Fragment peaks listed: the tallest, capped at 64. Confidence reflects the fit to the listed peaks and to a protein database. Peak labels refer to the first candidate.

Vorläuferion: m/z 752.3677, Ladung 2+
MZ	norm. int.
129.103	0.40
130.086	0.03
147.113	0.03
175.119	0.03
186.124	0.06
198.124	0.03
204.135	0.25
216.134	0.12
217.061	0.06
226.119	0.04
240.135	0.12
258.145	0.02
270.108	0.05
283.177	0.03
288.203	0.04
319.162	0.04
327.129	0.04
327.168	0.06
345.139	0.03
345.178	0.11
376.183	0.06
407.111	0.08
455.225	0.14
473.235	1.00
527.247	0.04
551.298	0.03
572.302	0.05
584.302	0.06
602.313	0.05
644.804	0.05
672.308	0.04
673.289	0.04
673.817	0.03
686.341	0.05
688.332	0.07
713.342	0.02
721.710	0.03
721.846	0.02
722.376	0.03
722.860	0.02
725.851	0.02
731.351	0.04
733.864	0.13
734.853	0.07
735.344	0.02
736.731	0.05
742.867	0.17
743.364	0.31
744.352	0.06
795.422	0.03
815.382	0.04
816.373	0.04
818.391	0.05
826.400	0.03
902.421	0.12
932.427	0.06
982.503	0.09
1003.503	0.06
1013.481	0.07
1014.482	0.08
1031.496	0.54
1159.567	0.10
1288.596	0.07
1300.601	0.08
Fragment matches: 147.113: y1, 204.135: y2, 319.162: y3, 376.183: y4, 473.235: y5, 572.302: y6, 686.341: y7, 815.382: y8, 902.421: y9, 1159.567: y11, 1288.596: y12, 644.804: y12 2+, 216.134: b2, 345.178: b3, 602.313: b5, 818.391: b7, 932.427: b8, 1031.496: b9, 1300.601: b12, 129.103: y1-H2O, 130.086: y1-NH3, 186.124: y2-H2O, 455.225: y5-H2O, 198.124: b2-H2O, 327.168: b3-H2O, 584.302: b5-H2O, 672.308: b6-NH3, 1013.481: b9-H2O, 1014.482: b9-NH3, 1003.503: a9, 743.364: precursor-H2O 2+, 240.135: int. KE-H2O, 258.145: int. KE, 270.108: int. PGD, 327.129: int. PGDG
Best candidate: SKEKESENVPGDGK
Posterior probability: 0.99
Also possible: n/a
PTMs: none
Chemical formula: C61H102N18O26
Explained intensity: 76%
Cleavages seen: 11 of 13
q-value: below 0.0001
From protein: E3 ubiquitin-protein ligase RBBP6 (Rbbp6, P97868)
Position in protein: 917-930
Species: Mus musculus
Neutral mass: 1502.721 Da

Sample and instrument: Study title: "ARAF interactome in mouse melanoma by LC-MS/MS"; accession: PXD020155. Species of origin: Mus musculus. Conditions of this sample: strain: NRAS-mutated mouse melanoma cells; material: cultured melanoma cells; medium: HAM F-12 with 10% fetal bovine serum; extract: anti-ARAF immunoprecipitation, on-bead tryptic digest. Proteins were subjected to digestion with trypsin. Setup: Q Exactive HF-X, HCD.